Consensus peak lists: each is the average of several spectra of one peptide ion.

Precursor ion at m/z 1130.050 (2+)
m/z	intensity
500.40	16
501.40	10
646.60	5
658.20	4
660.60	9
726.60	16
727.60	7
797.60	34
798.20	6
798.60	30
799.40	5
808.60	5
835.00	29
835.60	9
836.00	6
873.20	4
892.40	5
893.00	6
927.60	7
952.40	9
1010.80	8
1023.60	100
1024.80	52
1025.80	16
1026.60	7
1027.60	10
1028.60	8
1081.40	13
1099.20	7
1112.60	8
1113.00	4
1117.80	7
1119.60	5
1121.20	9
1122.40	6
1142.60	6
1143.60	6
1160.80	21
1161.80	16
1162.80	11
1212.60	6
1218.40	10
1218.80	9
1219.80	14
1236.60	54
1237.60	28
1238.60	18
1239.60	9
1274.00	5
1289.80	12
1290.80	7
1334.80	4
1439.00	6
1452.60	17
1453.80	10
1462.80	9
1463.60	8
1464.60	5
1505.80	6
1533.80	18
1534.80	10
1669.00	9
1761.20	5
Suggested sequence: GFTGIDSEYEHPEAPELVLR
How sure: confident
Mods: none | Molecular formula: C101H151N25O34 | Theoretical neutral mass: 2258.0855 Da | Bond coverage: 7 of 19
Peak annotations:
1023.60	y9
1236.60	b11
797.60	y7
835.00	y14++
1237.60	b11 isotope
1160.80	y10
1533.80	b14
726.60	y6
1161.80	y10 isotope
500.40	y4
1081.40	b10-H2O
1289.80	y11
1534.80	b14 isotope
1462.80	b13
1669.00	y14
1121.20	parent-H2O++
660.60	b7-H2O
952.40	b9-H2O
1218.80	b11-H2O
727.60	y6 isotope
1290.80	y11 isotope
1143.60	y10-NH3
1505.80	a14
1142.60	y10-H2O

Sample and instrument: The biological material was derived from Danio rerio. Fragmentation by CID. Low-resolution MS/MS; allow 0.5 m/z on fragment masses.